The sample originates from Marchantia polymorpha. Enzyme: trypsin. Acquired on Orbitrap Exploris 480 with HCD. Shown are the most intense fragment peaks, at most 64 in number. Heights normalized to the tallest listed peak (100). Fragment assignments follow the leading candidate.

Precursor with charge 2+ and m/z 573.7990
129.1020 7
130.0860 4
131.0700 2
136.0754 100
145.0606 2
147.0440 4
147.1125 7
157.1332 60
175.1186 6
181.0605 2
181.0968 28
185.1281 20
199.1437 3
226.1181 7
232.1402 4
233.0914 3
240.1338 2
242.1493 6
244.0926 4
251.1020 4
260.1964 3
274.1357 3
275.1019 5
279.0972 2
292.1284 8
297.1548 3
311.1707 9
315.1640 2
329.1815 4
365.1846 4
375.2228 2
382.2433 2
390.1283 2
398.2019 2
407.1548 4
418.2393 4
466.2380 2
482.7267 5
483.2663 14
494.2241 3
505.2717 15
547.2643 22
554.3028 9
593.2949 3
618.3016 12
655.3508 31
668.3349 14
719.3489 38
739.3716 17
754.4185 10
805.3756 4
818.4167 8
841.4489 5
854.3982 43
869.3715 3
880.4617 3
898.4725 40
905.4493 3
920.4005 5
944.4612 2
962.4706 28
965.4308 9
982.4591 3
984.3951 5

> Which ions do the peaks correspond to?
ion	m/z
a(2)+	157.1332
y(1)+	175.1186
b(2)+	185.1281
y(2)+	232.1402
b(3)+	242.1493
b(4)-H2O+	311.1707
b(4)+	329.1815
y(5)-CH4SO+	483.2663
y(5)+	547.2643
y(6)-CH4SO+	554.3028
y(6)+	618.3016
y(7)-CH4SO+	655.3508
y(7)+	719.3489
y(8)-CH4SO+	754.4185
y(8)+	818.4167
y(9)-CH4SO+	841.4489
y(10)-CH4SO+	898.4725
y(9)+	905.4493
y(10)-H2O+	944.4612
y(10)+	962.4706

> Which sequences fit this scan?
AIGSVTAPM[Oxidation]AGR
Assignment confidence: 0.98

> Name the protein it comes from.
Methylcrotonoyl-CoA carboxylase subunit alpha, mitochondrial (AXG93_3437s1140, A0A176W0T2), residues 718 to 729.

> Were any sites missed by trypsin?
No site was missed.

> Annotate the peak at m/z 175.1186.
m/z 175.1186 represents y(1)+, namely the last residue (R), charge 1+.